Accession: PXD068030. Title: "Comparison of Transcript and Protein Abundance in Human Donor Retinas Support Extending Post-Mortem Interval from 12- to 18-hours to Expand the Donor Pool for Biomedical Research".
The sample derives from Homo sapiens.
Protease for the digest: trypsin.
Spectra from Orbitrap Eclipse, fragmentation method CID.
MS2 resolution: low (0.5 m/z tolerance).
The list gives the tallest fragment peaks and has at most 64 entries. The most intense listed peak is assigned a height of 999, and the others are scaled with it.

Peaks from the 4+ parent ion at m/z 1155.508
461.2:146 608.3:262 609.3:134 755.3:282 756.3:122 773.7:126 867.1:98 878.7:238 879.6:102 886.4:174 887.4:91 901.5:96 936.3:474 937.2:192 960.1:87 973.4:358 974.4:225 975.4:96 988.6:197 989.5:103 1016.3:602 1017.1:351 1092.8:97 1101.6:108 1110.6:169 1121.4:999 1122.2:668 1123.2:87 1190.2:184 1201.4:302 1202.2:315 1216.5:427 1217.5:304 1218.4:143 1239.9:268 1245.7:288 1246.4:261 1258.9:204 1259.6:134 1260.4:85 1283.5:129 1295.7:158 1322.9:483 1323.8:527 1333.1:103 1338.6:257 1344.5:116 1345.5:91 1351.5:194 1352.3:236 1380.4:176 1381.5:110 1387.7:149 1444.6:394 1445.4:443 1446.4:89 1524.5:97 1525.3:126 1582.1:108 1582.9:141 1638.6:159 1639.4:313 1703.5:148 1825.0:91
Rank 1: [TMTpro]-EGVMEFLLANHPLDC[Carbamidomethyl]PIC[Carbamidomethyl]DQGGEC[Carbamidomethyl]DLQDQSMM[Oxidation]FGNDR
Probability correct: 90%
Not ruled out: [TMTpro]-EGVMEFLLANHPLDC[Carbamidomethyl]PIC[Carbamidomethyl]DQGGEC[Carbamidomethyl]DLQDQSM[Oxidation]MFGNDR, 10%
Localization is not certain.
Modifications: a TMTpro tag on the N-terminus, carbamidomethylation on C15, carbamidomethylation on C18, carbamidomethylation on C24 and oxidation on M32; Monoisotopic mass: 4617.9962 Da; Share of listed intensity explained: 55%; Protein match: NADH-ubiquinone oxidoreductase 75 kDa subunit, mitochondrial (NDUFS1, P28331); Position in protein: 114-150; Organism: Homo sapiens; Residues whose order the peaks leave open: E1-L7, L8-H11, P12-L13, P16-I17, G22-E23, G34-R37
Peak assignments under the best match: 461.2: y4 | 608.3: y5 | 609.3: y5 iso1 | 755.3: y6 | 756.3: y6 iso1 | 773.7: b11 2+ | 867.1: y14 2+ | 878.7: b13 2+ | 886.4: y7 | 887.4: y7 iso1 | 936.3: b14 2+ | 960.1: y16 2+ | 973.4: y8 | 974.4: y8 iso1 | 988.6: y17 2+ | 1016.3: b15 2+ | 1101.6: y9 | 1110.6: b7 | 1121.4: b17 2+ | 1190.2: y20 2+ | 1201.4: b18 2+ | 1216.5: y10 | 1217.5: y10 iso1 | 1258.9: b19 2+ | 1322.9: b20 2+ | 1344.5: y11 | 1345.5: y11 iso1 | 1351.5: b21 2+ | 1444.6: b23 2+ | 1524.5: b24 2+ | 1582.1: b25 2+ | 1638.6: b26 2+